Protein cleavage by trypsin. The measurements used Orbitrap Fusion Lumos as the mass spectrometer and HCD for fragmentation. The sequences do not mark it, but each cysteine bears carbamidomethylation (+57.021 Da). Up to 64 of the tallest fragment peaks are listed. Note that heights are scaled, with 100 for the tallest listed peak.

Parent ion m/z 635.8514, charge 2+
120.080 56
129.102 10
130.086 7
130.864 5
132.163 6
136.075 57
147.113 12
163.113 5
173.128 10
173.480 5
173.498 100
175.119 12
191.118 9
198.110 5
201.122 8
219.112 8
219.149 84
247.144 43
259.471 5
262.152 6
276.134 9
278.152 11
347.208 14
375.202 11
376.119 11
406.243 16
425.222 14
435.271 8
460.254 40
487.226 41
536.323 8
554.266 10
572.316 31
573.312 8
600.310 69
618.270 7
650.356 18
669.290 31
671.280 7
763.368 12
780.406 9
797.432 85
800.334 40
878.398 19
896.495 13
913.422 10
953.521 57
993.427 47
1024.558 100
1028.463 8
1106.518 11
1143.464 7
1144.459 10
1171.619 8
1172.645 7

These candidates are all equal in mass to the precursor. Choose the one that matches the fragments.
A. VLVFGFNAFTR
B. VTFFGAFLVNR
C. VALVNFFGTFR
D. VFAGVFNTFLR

Best fit: D

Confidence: secure
Labelled peaks: 175.119 is y1, 435.271 is y3, 536.323 is y4, 650.356 is y5, 797.432 is y6, 896.495 is y7, 953.521 is y8, 1024.558 is y9, 1171.619 is y10, 247.144 is b2, 375.202 is b4, 780.406 is y6-NH3, 219.149 is a2, 347.208 is a4, 191.118 is FA-CO internal, 219.112 is FA internal, 276.134 is FAG internal, 120.080 is immonium F